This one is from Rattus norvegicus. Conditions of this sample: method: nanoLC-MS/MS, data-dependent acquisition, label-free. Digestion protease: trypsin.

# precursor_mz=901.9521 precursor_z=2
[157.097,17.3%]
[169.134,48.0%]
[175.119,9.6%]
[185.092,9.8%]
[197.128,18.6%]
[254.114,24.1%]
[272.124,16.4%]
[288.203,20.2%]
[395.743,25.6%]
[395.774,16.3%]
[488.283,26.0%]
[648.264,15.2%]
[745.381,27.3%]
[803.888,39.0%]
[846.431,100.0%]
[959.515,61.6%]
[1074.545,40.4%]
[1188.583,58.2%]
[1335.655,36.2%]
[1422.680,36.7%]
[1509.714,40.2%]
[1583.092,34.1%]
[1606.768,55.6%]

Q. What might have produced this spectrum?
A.
1. PVPSSFNDITQEAELR (0.99)

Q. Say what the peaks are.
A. int(PS-CO) (157.097), a_2 (169.134), y_1 (175.119), int(PS) (185.092), b_2 (197.128), int(PSS-H2O) (254.114), int(PSS) (272.124), y_2 (288.203), y_4 (488.283), int(PSSFND) (648.264), y_6 (745.381), y_14^2+ (803.888), y_7 (846.431), y_8 (959.515), y_9 (1074.545), y_10 (1188.583), y_11 (1335.655), y_12 (1422.680), y_13 (1509.714), y_14 (1606.768)

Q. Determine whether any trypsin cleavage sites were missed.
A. None present.

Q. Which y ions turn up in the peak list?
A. y1, y2, y4, y6, y7, y8, y9, y10, y11, y12, y13 and y14.

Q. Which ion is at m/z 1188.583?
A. m/z 1188.583 is due to y_10, that is, the last 10 residues (NDITQEAELR), charge 1+.

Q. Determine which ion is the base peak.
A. mz=846.431; ion=y_7; description=the last 7 residues (TQEAELR), charge 1+